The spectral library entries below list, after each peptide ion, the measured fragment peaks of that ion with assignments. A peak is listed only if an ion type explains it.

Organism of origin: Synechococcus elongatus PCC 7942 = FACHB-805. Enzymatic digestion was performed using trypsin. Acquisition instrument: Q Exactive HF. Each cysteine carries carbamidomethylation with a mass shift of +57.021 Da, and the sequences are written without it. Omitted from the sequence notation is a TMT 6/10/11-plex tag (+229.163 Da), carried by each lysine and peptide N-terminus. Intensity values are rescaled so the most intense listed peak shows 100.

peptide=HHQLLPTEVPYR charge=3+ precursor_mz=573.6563
- 110.072(28) immonium H
- 112.087(4) immonium R-NH3
- 136.076(8) immonium Y
- 158.093(7) y1-NH3
- 171.113(5) internal-PT-CO
- 175.119(33) y1
- 181.097(5) internal-PT-H2O
- 197.129(4) internal-VP
- 199.108(5) internal-PT
- 199.181(12) internal-LL-CO
- 214.155(3) internal-QL-CO
- 227.176(4) internal-LL
- 230.170(45) whole tag
- 233.129(5) internal-PY-CO
- 242.150(2) internal-QL
- 252.648(11) b2 2+
- 261.124(5) internal-PY
- 266.125(4) internal-HQ
- 307.672(3) b3-H2O 2+
- 310.140(7) internal-PTE-H2O
- 316.677(100) b3 2+
- 321.156(4) y2-NH3
- 328.151(9) internal-PTE
- 339.234(5) a1
- 367.229(28) b1
- 373.219(17) b4 2+
- 418.209(19) y3-NH3
- 427.219(4) internal-PTEV
- 435.235(11) y3
- 476.293(7) a2
- 504.288(40) b2
- 517.278(2) y4-NH3
- 534.304(19) y4
- 632.347(13) b3
- 663.346(7) y5
- 745.432(6) b4
- 764.394(11) y6
- 843.437(4) y7-H2O
- 858.514(2) b5
- 861.447(43) y7
- 974.530(5) y8
- 1087.617(4) y9
Confidence: secure

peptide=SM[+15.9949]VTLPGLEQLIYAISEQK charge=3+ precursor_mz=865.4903
- 136.076(12) immonium Y
- 143.118(2) internal-GL-CO
- 155.082(13) internal-PG
- 157.134(2) internal-AI-CO
- 171.113(2) internal-GL
- 183.150(2) internal-LP-CO
- 185.129(2) internal-AI
- 199.181(2) internal-LI-CO
- 201.123(2) internal-VT
- 207.113(3) internal-YA-CO
- 211.144(2) internal-LP
- 214.155(4) internal-QL-CO
- 217.082(2) internal-SE
- 227.176(2) internal-LI
- 230.170(33) whole tag
- 235.108(5) internal-YA
- 240.098(9) internal-EQ-H2O
- 242.150(4) internal-QL
- 243.134(4) internal-LE
- 249.160(3) internal-IY-CO
- 258.109(9) internal-EQ
- 268.166(15) internal-LPG
- 277.155(4) internal-IY
- 300.156(3) internal-GLE
- 317.203(2) b1
- 348.192(4) internal-IYA
- 353.182(2) internal-LEQ-H2O
- 355.234(2) internal-QLI
- 369.213(6) internal-TLPG
- 371.192(5) internal-LEQ
- 376.276(35) y1
- 397.208(32) internal-PGLE
- 464.239(2) b2
- 486.325(2) y2-H2O
- 487.308(6) y2-NH3
- 504.335(29) y2
- 525.267(40) internal-PGLEQ
- 563.307(5) b3
- 600.355(7) b4-CH4SO
- 615.367(4) y3-H2O
- 633.377(17) y3
- 638.347(5) internal-PGLEQL
- 646.343(3) b4-H2O
- 664.354(22) b4
- 702.398(3) y4-H2O
- 713.440(12) b5-CH4SO
- 720.409(46) y4
- 749.444(7) a5
- 759.428(10) b5-H2O
- 777.438(100) b5
- 833.493(21) y5
- 867.513(3) b7-CH4SO
- 904.530(16) y6
- 931.512(19) b7
- 980.599(3) b8-CH4SO
- 1044.596(14) b8
- 1067.594(20) y7
- 1109.639(3) b9-CH4SO
- 1173.640(13) b9
- 1180.678(7) y8
- 1237.704(2) b10-CH4SO
- 1301.698(6) b10
- 1414.784(2) b11
Confidence: secure

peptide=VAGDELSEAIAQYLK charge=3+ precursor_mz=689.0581
- 136.076(10) immonium Y
- 157.134(9) internal-AI-CO
- 173.092(2) internal-EA-CO
- 183.077(7) internal-EA-H2O
- 183.113(11) internal-LS-H2O
- 185.129(10) internal-AI
- 189.087(7) internal-SE-CO
- 199.071(20) internal-SE-H2O
- 200.103(18) internal-AQ
- 201.087(5) internal-EA
- 201.123(3) internal-LS
- 217.082(21) internal-SE
- 230.170(41) whole tag
- 264.134(4) internal-QY-CO
- 270.108(3) internal-SEA-H2O
- 288.119(7) internal-SEA
- 292.129(3) internal-QY
- 301.244(4) a1
- 313.187(3) internal-IAQ
- 329.239(11) b1
- 359.249(2) y1-NH3
- 363.166(4) internal-AQY
- 376.276(91) y1
- 400.276(9) b2
- 457.297(4) b3
- 489.360(84) y2
- 572.324(37) b4
- 652.423(60) y3
- 673.373(5) a5
- 701.367(100) b5
- 762.476(4) y4-H2O
- 763.454(18) y4-NH3
- 780.482(26) y4
- 786.455(5) a6
- 796.441(3) b6-H2O
- 814.451(51) b6
- 834.494(3) y5-NH3
- 851.519(39) y5
- 883.472(40) b7-H2O
- 901.484(17) b7
- 1002.529(6) a8
- 1012.515(7) b8-H2O
- 1030.526(36) b8
- 1035.641(2) y7
- 1073.568(3) a9
- 1083.553(2) b9-H2O
- 1101.563(52) b9
- 1214.644(5) b10
- 1285.682(4) b11
Confidence: secure

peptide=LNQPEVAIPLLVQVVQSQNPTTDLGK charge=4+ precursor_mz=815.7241
- 171.113(10) internal-VA
- 181.097(5) internal-PT-H2O
- 183.149(28) internal-IP-CO
- 185.165(4) internal-LV-CO
- 198.088(5) internal-QS-H2O
- 199.108(14) internal-PT
- 200.139(5) internal-VQ-CO
- 211.144(57) internal-IP
- 212.103(3) internal-NP
- 213.160(5) internal-LV
- 216.098(10) internal-QS
- 227.103(25) internal-PE
- 228.134(32) internal-VQ
- 230.170(21) whole tag
- 243.109(4) internal-NQ
- 297.155(3) internal-VQS-H2O
- 315.166(3) internal-VQS
- 324.228(52) internal-IPL
- 326.171(9) internal-PEV
- 327.203(19) internal-VQV
- 330.141(5) internal-SQN
- 341.219(10) internal-LVQ
- 343.254(7) b1
- 376.276(23) y1
- 395.265(3) internal-AIPL
- 397.207(3) internal-PEVA
- 415.182(12) internal-PTTD
- 423.297(22) internal-PLLV
- 426.271(3) internal-VQVV
- 433.297(99) y2
- 440.287(6) internal-LVQV
- 455.262(4) internal-QVVQ
- 457.297(13) b2
- 458.200(3) internal-QSQN
- 471.777(3) y7-H2O 2+
- 480.782(7) y7 2+
- 546.382(50) y3
- 551.355(24) internal-PLLVQ
- 557.361(8) a3
- 585.356(80) b3
- 650.424(22) internal-PLLVQV
- 661.408(30) y4
- 762.456(30) y5
- 783.458(4) a5
- 811.451(67) b5
- 845.495(3) y6-H2O
- 863.504(9) y6
- 882.526(7) a6
- 910.520(35) b6
- 942.546(10) y7-H2O
- 953.561(4) a7
- 960.557(60) y7
- 981.557(100) b7
- 1066.647(4) a8
- 1074.600(15) y8
- 1094.641(72) b8
- 1185.633(3) y9-NH3
- 1202.658(5) y9
- 1289.690(11) y10
- 1304.778(5) b10
- 1400.729(3) y11-NH3
- 1417.747(5) y11
- 1417.864(3) b11
- 1516.809(5) y12
Confidence: secure

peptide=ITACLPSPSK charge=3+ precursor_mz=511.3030
- 133.043(30) immonium C(cam)
- 157.097(35) internal-PS-CO
- 167.082(11) internal-PS-H2O
- 183.149(5) internal-LP-CO
- 185.092(24) internal-PS
- 211.144(4) internal-LP
- 230.170(82) whole tag
- 280.684(40) y3 2+
- 315.260(14) a1
- 324.201(3) y4 2+
- 343.254(29) b1
- 376.276(55) y1
- 426.291(7) b2-H2O
- 429.266(3) y6 2+
- 444.302(34) b2
- 445.298(5) y2-H2O
- 463.308(57) y2
- 487.344(10) a3
- 497.328(8) b3-H2O
- 515.339(63) b3
- 560.361(100) y3
- 647.372(45) a4
- 675.370(100) b4
- 726.436(4) y5-H2O
- 744.446(28) y5
- 760.459(14) a5
- 788.454(22) b5
Confidence: secure